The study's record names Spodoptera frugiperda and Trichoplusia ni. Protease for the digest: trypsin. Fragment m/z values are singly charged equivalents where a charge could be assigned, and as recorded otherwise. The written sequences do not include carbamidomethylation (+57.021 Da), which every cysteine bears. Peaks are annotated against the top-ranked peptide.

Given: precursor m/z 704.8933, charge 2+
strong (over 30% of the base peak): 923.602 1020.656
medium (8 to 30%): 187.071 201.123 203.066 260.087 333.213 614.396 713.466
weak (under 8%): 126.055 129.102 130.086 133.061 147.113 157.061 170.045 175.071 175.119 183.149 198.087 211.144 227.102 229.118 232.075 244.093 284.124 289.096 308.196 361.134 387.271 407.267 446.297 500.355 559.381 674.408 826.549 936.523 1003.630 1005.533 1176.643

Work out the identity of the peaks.
175.119 [y1], 387.271 [y3], 500.355 [y4], 614.396 [y5], 713.466 [y6], 826.549 [y7], 923.602 [y8], 1020.656 [y9], 203.066 [b2], 260.087 [b3], 1003.630 [y9-NH3], 175.071 [a2], 183.149 [int PI-CO], 187.071 [int GE], 211.144 [int PI], 227.102 [int EP], 284.124 [int GEP], 308.196 [int PPI], 407.267 [int PPIV]

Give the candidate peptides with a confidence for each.
#1 SDGEPPIVNLVLR (high)

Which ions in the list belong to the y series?
y1, y3, y4, y5, y6, y7, y8 and y9.

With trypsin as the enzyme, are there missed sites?
No, none.

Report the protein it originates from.
non-specific serine/threonine protein kinase (LOC118263307, A0A9R0E7Z0, Spodoptera frugiperda), residues 547 to 559.

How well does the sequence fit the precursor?
Calculation gives m/z 704.8934, hence an error of -0.1 ppm.